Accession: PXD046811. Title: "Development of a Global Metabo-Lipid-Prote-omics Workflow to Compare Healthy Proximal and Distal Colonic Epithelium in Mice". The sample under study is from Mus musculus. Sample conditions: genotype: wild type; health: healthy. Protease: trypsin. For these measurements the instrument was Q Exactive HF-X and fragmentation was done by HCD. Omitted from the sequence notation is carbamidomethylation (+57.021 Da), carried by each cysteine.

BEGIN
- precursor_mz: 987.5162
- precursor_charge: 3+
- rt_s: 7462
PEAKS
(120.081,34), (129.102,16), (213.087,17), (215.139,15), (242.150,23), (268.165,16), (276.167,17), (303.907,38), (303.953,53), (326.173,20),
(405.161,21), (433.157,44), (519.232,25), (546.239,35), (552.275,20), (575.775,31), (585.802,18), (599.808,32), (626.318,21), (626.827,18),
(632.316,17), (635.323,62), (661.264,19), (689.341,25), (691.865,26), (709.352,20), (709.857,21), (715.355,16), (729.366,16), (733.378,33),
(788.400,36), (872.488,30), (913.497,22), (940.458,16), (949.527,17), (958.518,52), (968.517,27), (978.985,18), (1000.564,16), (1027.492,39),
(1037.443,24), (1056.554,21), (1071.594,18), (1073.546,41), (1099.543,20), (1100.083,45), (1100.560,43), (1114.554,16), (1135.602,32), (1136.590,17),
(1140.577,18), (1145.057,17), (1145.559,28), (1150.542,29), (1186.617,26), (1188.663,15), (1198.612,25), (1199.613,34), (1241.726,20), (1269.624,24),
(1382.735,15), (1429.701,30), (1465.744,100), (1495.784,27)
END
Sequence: GLFHGAIMQSGVALLPDLISDTSEVVYK
Estimated confidence: strong
Mods: none; Calculated mass: 2959.5365 Da; Precursor error: -3.3 ppm; Explained intensity: 41%; Protein match: Pyrethroid hydrolase Ces2a (Ces2a, Q8QZR3); Measured neutral mass: 2959.527 Da; Stretches of unproven order: L2-G11, P16-L18, D21-K28
Fragment ions:
F immonium 120.08
y_1-H2O 129.10
int. GAI 242.15
int. LPD 326.17
int. DTSE 433.16
b_12^2+ 599.81
b_13-H2O^2+ 626.32
b_13^2+ 635.32
b_14^2+ 691.87
y_13^2+ 733.38
y_8 940.46
b_19-H2O^2+ 958.52
y_27^3+ 968.52
y_9 1027.49
b_11 1099.54
y_10 1140.58
b_12 1198.61
b_12 iso1 1199.61
b_13 1269.62
b_14 1382.74
y_13 1465.74
b_15 1495.78